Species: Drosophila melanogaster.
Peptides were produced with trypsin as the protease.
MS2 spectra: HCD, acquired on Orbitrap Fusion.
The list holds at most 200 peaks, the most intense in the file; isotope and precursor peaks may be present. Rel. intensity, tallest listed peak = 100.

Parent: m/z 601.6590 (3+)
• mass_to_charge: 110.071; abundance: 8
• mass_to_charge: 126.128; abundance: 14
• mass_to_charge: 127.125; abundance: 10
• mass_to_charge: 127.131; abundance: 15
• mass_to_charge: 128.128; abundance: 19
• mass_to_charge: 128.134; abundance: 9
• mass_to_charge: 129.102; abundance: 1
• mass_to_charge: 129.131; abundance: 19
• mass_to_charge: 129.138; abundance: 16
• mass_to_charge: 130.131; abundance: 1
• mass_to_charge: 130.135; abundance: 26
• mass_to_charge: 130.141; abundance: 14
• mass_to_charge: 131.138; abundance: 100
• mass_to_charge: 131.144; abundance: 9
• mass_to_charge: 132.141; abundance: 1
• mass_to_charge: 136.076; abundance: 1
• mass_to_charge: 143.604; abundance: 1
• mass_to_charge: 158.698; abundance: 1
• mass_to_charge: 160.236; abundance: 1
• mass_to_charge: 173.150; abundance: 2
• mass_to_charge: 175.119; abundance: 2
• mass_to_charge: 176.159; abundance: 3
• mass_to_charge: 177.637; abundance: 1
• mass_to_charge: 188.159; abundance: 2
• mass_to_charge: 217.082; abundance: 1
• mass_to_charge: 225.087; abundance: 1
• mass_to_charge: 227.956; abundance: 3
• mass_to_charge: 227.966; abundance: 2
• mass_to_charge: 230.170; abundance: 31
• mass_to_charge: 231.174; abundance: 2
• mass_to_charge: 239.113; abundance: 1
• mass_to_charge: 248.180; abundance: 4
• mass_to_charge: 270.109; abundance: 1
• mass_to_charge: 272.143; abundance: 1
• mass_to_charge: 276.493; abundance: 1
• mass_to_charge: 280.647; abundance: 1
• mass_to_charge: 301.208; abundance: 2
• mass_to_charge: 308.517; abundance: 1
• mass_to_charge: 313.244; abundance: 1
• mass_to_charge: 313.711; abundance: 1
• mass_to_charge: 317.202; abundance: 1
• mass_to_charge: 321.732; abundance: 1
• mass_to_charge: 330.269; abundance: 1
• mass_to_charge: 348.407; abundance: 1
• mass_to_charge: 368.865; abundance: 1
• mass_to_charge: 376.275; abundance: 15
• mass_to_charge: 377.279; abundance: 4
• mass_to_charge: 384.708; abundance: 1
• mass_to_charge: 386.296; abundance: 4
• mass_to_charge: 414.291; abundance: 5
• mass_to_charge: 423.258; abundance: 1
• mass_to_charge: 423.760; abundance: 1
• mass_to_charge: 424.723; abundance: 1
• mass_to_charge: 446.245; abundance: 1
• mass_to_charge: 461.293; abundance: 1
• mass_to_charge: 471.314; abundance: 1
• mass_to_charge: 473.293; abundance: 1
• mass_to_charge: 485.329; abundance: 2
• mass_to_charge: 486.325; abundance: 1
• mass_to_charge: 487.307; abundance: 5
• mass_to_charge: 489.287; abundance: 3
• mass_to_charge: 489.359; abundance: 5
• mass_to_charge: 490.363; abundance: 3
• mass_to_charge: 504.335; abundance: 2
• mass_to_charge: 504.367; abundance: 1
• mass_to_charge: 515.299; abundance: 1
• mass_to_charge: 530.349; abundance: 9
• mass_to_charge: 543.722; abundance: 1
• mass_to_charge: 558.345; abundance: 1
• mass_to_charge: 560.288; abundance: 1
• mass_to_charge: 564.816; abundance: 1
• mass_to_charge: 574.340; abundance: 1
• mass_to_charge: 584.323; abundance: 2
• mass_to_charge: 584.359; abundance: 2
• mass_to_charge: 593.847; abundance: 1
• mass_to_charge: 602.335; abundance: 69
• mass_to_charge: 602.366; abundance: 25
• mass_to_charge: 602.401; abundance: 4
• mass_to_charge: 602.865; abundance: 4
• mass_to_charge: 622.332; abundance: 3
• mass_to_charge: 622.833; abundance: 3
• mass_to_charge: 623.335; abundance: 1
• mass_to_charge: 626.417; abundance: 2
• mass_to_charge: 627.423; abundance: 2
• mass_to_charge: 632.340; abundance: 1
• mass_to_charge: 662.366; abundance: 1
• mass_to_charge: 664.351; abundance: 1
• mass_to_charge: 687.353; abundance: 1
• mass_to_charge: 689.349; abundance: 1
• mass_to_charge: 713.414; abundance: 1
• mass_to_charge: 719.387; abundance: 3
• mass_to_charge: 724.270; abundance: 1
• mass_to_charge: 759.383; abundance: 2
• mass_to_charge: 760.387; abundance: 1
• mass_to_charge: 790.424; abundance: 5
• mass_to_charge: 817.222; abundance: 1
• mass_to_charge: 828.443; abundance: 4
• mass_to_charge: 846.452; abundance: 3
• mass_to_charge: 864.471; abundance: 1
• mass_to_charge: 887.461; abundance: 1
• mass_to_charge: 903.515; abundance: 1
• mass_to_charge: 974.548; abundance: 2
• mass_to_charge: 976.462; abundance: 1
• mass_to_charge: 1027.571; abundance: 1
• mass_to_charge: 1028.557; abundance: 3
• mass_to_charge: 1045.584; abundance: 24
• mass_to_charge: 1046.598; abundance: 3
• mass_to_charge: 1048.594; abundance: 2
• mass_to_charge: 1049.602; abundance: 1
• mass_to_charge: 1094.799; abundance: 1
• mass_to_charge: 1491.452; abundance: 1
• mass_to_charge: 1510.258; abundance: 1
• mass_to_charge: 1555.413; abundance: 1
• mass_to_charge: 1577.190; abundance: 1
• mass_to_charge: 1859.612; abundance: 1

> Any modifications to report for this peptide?
Yes. Present: a TMT 6/10/11-plex tag on the N-terminus and a TMT 6/10/11-plex tag on K12.

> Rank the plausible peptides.
1. [TMT6plex]-DTNQATDTTHIK[TMT6plex] (99%)

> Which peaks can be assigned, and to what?
131.138 (reporter), 230.170 (intact tag), 130.135 (reporter), 129.131 (reporter), 128.128 (reporter), 129.138 (reporter), 127.131 (reporter), 376.275 (y1), 126.128 (reporter), 130.141 (reporter), 127.125 (reporter), 128.134 (reporter), 131.144 (reporter), 110.071 (imm. H), 489.359 (y2), 377.279 (y1 M+1), 490.363 (y2 M+1), 231.174 (intact tag M+1), 626.417 (y3), 759.383 (b5), 627.423 (y3 M+1), 132.141 (reporter M+1), 130.131 (reporter), 446.245 (b2), 560.288 (b3), 317.202 (a1), 760.387 (b5 M+1), 313.711 (y3 2+)

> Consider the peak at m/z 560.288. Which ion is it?
m/z 560.288 represents b3, namely the first 3 residues (DTN), charge 1+.